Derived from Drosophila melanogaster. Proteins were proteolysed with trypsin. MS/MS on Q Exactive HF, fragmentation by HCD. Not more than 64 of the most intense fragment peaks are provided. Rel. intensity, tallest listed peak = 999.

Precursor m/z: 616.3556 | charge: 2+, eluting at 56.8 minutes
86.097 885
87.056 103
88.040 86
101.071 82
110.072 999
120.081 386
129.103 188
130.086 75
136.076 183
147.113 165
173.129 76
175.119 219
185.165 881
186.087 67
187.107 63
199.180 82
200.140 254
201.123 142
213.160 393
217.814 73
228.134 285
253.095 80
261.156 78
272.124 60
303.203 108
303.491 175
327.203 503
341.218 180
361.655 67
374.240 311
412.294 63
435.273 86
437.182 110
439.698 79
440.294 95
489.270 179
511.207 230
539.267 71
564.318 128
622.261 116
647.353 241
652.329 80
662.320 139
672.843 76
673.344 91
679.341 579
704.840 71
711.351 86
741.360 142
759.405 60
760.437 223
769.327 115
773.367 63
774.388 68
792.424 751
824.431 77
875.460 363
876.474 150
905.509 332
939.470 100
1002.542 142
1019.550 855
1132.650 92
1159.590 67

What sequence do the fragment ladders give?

Neutral mass 1230.697 Da (precursor m/z 616.3556, 2+).

Reading from the C-terminal end, the y series starts at water plus a proton (19.018):
y1 147.113: +128.095 = K
y 303.203: +156.090 = possibly R, or G + V (order not shown)
y 374.240: +71.037 = A
y 489.270: +115.030 = D
y 679.341: +190.071 = W(+3.99)
y 792.424: +113.083 = L/I
y 905.509: +113.085 = L/I
y 1019.550: +114.041 = N
What remains between the final y ion and the whole peptide (MH+)? 212.15 = possibly L/I + V (order not shown)

b ladder, read from the N-terminal end, beginning with a proton (1.007):
b2 213.160: +212.153 = possibly L/I + V (order not shown)
b3 327.203: +114.043 = N

What the steps support is <gap 212.153>NLLW(kyn)DA<gap 156.090>K; they leave the rest open. L stands for leucine or isoleucine, which have the same mass.

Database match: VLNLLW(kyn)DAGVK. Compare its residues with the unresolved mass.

Gap 212.153 -> VL (212.152)
Gap 156.090 -> GV (156.090)
Calculated mass 1230.697 Da; observed 1230.697 Da.

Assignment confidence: strong, 90%
Ions assigned:
- immonium L/I, 86.097
- immonium N, 87.056
- immonium D, 88.040
- y1-H2O, 129.103
- y1-NH3, 130.086
- y1, 147.113
- a2, 185.165
- internal LN-CO, 200.140
- b2, 213.160
- internal LN, 228.134
- y3, 303.203
- b3, 327.203
- internal LNL, 341.218
- y4, 374.240
- y5, 489.270
- y6-NH3, 662.320
- y6, 679.341
- y7, 792.424
- y8, 905.509
- y9, 1019.550